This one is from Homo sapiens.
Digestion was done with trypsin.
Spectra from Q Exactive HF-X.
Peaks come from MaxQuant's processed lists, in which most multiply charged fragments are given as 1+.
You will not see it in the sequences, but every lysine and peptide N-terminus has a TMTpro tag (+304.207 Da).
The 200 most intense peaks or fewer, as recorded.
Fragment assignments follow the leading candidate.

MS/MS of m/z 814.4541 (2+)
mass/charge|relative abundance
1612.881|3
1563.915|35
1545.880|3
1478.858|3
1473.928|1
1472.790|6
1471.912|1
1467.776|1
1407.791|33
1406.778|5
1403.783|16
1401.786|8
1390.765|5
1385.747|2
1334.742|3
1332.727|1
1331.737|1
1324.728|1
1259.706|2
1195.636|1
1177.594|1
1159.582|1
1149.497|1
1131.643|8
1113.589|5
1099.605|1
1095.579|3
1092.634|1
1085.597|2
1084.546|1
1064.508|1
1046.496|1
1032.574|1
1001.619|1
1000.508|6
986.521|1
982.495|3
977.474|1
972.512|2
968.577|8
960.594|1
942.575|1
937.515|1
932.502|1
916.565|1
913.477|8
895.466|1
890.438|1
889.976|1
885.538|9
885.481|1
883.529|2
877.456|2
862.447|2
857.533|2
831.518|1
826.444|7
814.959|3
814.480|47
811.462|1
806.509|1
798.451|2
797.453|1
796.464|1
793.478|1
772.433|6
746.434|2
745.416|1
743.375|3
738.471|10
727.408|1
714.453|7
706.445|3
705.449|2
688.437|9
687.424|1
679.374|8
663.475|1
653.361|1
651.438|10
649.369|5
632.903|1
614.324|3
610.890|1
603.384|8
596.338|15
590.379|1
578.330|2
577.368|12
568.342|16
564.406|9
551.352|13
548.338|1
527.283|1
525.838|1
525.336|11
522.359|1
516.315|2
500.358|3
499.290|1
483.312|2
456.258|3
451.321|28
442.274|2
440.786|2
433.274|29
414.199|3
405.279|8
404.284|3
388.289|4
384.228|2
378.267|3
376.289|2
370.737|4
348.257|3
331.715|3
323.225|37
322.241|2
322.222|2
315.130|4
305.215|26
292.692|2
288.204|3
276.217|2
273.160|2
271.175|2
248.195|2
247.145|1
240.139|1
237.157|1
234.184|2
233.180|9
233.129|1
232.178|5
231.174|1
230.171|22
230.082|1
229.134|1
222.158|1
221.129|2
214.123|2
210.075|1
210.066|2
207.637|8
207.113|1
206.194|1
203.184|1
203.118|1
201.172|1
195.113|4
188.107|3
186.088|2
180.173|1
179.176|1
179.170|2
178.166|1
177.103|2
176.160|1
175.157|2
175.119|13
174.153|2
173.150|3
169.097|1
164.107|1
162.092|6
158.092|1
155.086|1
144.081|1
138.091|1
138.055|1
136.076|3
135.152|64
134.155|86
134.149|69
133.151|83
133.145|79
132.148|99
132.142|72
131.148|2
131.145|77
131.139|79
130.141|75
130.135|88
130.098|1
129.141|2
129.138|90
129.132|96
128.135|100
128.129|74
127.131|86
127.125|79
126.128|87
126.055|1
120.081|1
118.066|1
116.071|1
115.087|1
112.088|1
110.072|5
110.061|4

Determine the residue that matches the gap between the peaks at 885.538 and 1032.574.
The separation is 147.036, consistent with methionine (M) with oxidation at residue mass 147.035.

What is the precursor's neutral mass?
1626.894 Da, calculated as (m/z − 1.00728) × 2.

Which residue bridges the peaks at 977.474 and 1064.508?
Observed 87.034, residue mass 87.032, matched to serine (S).

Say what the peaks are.
  451.321 y1
  564.406 y2
  651.438 y3
  738.471 y4
  885.538 y5
  1032.574 y6
  1195.636 y7
  433.274 b1
  596.338 b2
  743.375 b3
  890.438 b4
  977.474 b5
  1064.508 b6
  1177.594 b7
  968.577 y6-CH4SO
  1131.643 y7-CH4SO
  578.330 b2-H2O
  679.374 b3-CH4SO
  826.444 b4-CH4SO
  913.477 b5-CH4SO
  1000.508 b6-CH4SO
  1046.496 b6-H2O
  1113.589 b7-CH4SO
  1159.582 b7-H2O
  405.279 a1
  568.342 a2
  862.447 a4
  120.081 immonium F
  136.076 immonium Y
  305.215 whole tag
  126.128 reporter
  127.125 reporter
  127.131 reporter
  128.129 reporter
  128.135 reporter
  129.132 reporter
  129.138 reporter
  129.141 reporter
  130.135 reporter
  130.141 reporter
  131.139 reporter
  131.145 reporter
  131.148 reporter
  132.142 reporter
  132.148 reporter
  133.145 reporter
  133.151 reporter
  134.149 reporter
  134.155 reporter
  135.152 reporter

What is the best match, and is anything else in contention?
QYM[+15.9949]FSSLK, near certain

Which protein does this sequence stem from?
X-ray repair cross-complementing protein 5 (XRCC5, P13010), residues 432 to 439.

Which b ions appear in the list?
b1, b2, b3, b4, b5, b6 and b7.

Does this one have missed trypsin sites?
Missed cleavages: none.

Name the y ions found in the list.
y1, y2, y3, y4, y5, y6 and y7.